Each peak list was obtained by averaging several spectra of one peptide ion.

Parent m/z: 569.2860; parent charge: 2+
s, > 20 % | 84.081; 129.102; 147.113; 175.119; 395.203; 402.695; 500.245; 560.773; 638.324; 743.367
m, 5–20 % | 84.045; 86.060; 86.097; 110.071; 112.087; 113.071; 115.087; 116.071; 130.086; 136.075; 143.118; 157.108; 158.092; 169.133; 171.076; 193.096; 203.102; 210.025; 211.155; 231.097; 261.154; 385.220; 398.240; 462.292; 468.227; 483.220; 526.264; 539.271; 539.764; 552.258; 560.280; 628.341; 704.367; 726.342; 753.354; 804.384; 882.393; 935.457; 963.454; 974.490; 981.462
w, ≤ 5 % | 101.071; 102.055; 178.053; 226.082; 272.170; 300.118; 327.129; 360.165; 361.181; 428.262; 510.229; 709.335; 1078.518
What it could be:
* RVEDKDGYR	firm
Chemical formula: C47H76N16O17
Calculated monoisotopic mass: 1136.5574 Da
Cleavages seen: 7 of 8
Order not fixed by the main ion series: G7-Y8
Interpreted peaks: 84.045 E-H2O immonium, 84.081 K-NH3 immonium, 102.055 E immonium, 112.087 R-NH3 immonium, 136.075 Y immonium, 157.108 y1-H2O, 158.092 y1-NH3, 175.119 y1, 385.220 b3, 395.203 y3, 483.220 b4-NH3, 500.245 b4, 510.229 y4, 560.280 p-H2O 2+, 560.773 p-NH3 2+, 628.341 b5, 638.324 y5, 726.342 b6-NH3, 743.367 b6, 753.354 y6, 882.393 y7, 935.457 a8, 963.454 b8, 981.462 y8

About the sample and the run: The biological source of the sample is Mus musculus. Dissociation method: HCD.